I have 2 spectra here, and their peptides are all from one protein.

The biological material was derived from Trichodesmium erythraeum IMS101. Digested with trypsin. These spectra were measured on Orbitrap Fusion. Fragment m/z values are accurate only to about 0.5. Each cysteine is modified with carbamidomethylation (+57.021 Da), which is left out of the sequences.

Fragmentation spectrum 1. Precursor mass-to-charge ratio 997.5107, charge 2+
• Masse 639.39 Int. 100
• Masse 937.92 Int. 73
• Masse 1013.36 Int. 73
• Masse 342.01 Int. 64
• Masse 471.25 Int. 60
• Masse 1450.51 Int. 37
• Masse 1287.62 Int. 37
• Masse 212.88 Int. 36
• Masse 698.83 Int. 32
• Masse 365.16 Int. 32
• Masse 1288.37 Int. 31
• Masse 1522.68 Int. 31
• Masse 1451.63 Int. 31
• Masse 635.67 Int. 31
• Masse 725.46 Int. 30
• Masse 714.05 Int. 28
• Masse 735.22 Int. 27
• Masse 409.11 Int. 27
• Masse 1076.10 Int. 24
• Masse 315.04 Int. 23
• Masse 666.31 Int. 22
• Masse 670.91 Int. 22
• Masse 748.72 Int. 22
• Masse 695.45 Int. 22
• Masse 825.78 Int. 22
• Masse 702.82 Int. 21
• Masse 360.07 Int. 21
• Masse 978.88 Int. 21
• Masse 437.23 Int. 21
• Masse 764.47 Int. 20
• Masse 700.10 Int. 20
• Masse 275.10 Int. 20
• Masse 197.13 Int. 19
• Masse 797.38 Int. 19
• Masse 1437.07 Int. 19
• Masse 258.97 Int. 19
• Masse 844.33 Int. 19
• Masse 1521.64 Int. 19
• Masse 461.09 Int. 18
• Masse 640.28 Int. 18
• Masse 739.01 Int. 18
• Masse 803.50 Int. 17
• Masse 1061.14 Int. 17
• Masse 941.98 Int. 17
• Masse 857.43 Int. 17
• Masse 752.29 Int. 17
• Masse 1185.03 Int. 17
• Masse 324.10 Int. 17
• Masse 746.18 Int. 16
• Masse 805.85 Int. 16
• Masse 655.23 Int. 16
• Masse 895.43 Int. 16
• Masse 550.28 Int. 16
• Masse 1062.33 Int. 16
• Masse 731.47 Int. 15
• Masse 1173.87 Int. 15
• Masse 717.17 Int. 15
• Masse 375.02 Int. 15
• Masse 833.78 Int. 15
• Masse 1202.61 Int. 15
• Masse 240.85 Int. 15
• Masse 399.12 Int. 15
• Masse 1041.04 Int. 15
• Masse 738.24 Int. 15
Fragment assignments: y2 = 275.10, y4 = 471.25, y6 = 639.39, y12 = 1287.62, y13 = 1450.51, y14 = 1521.64, b2 = 258.97, b3 = 360.07, b7 = 764.47, b2-H2O = 240.85, b3-H2O = 342.01, b7-H2O = 746.18, y7 or y14-H2O 2+ = 752.29, y6 isotope = 640.28, y13 isotope = 1451.63
Hits:
  EETIAYGEEYGIPAPVKK (prob. 0.99)

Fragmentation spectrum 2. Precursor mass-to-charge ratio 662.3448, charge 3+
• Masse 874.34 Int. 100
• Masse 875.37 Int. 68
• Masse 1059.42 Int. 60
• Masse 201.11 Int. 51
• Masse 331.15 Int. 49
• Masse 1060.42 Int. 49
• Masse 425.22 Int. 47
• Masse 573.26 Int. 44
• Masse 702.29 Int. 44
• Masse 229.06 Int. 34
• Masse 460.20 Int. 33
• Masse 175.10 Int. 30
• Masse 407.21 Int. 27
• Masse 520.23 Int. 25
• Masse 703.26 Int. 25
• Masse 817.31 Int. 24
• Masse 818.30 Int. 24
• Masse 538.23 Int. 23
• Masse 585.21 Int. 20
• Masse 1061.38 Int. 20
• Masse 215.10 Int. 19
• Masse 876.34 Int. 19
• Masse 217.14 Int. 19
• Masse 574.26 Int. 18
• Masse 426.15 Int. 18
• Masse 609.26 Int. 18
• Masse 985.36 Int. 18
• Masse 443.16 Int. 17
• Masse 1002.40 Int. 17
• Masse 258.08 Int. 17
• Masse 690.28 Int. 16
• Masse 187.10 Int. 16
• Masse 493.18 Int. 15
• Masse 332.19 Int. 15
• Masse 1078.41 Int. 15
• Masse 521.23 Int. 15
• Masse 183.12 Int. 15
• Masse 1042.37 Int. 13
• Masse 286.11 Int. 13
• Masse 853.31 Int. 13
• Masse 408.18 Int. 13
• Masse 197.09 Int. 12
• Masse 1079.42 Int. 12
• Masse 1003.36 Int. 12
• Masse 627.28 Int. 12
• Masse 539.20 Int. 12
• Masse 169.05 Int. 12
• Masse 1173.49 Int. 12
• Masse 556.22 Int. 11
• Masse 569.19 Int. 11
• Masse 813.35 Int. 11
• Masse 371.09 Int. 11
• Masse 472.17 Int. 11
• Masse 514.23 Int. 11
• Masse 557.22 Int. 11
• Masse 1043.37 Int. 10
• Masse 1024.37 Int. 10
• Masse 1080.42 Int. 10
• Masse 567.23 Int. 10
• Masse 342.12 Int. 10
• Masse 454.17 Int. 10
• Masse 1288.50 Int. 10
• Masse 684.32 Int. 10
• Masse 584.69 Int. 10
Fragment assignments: y1 = 175.10, y3 = 331.15, y4 = 460.20, y5 = 573.26, y6 = 702.29, y7 = 817.31, y8 = 874.34, y9 = 1002.40, y10 = 1059.42, b2 = 229.06, b3 = 342.12, b4 = 443.16, b6 = 627.28, b8 = 813.35, b12 2+ = 585.21, y6-H2O = 684.32, y9-NH3 = 985.36, y10-NH3 = 1042.37, b4-H2O = 425.22, b5-H2O = 538.23, b6-H2O = 609.26, a2 = 201.11, b5 or b11 2+ = 556.22, b4-H2O isotope = 426.15, y5 isotope = 574.26, y6 isotope = 703.26, y8 isotope = 875.37, y9 isotope = 1003.36, y10-NH3 isotope = 1043.37, y10 isotope = 1060.42
Hits:
  EVITLAADLGQGDELEGVR (prob. 0.99)

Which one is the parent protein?
Argininosuccinate synthase (argG, Q117P0).

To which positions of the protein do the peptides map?
EVITLAADLGQGDELEGVR (32-50), EETIAYGEEYGIPAPVKK (155-172).

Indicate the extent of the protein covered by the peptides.
They cover 9% of the protein, 37 of its 400 residues.